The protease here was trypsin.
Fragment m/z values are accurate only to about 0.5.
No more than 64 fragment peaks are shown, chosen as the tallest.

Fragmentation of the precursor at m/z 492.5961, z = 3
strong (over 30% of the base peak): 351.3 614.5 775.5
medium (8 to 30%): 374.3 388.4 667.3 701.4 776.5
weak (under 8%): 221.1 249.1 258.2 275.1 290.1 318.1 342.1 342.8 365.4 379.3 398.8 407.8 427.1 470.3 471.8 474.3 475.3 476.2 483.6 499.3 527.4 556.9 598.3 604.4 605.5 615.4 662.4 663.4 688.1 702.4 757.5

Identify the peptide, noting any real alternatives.
1. TFDKLGIPEAEQK: confident

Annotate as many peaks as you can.
221.1 a2; 249.1 b2; 351.3 y6 2+; 388.4 b7 2+; 407.8 y7 2+; 556.9 y10 2+; 604.4 y5; 614.5 y11 2+; 662.4 b6; 663.4 b6 13C; 688.1 y12 2+; 701.4 y6; 702.4 y6 13C; 775.5 b7; 776.5 b7 13C

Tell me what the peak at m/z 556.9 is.
That peak, m/z 556.9, is y10 2+: the last 10 residues (KLGIPEAEQK), charge 2+.

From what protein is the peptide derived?
Iron-sulfur cluster assembly SufBD family protein SAV0846 (SAV0846, Q99VF9), residues 102 to 114.

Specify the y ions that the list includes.
y5, y6, y7, y10, y11 and y12.